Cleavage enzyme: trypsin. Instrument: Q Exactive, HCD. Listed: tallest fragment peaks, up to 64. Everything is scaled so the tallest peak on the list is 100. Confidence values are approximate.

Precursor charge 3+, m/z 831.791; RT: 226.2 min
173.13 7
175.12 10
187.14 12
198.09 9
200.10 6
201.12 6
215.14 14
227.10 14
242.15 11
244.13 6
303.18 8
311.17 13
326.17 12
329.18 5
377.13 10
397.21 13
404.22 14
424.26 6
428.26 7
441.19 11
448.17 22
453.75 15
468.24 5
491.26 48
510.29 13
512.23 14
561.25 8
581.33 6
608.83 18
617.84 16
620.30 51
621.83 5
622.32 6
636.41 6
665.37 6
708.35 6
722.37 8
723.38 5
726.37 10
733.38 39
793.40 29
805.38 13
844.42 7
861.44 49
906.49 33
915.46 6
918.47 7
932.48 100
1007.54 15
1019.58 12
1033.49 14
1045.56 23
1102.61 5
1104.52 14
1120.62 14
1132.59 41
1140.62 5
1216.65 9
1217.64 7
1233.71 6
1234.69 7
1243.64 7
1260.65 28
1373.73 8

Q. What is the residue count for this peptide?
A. The peptide is 23 residues long.

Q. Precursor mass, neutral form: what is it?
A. (m/z − 1.00728) × 3 = 2492.351 Da.

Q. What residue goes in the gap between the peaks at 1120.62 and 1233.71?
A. The gap comes to 113.09. The residue that fits is leucine or isoleucine (L/I), residue mass 113.08.

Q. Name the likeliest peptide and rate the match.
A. LTPEVDAPLALLQSIAQLESTQR - 99%

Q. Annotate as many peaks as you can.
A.
ion	m/z
y8	932.48
y5	620.30
y7	861.44
y4	491.26
y10	1132.59
y6	733.38
y11	1260.65
y9	1045.56
b10	1007.54
int PE	227.10
b2	215.14
int PEVDA	512.23
b11	1120.62
y3	404.22
int DAPL	397.21
int LQS-H2O	311.17
int PEV	326.17
a2	187.14
int LQ	242.15
y1	175.12
b7	726.37
y2	303.18
y12	1373.73
int SI-CO	173.13
y11-NH3	1243.64
y7-NH3	844.42
y8-NH3	915.46
int PLALLQ	636.41
int SI	201.12
int AQ	200.10
b12	1233.71
b7-H2O	708.35
y11-NH3++	622.32
y11-H2O++	621.83
int LQS	329.18
b11-H2O	1102.61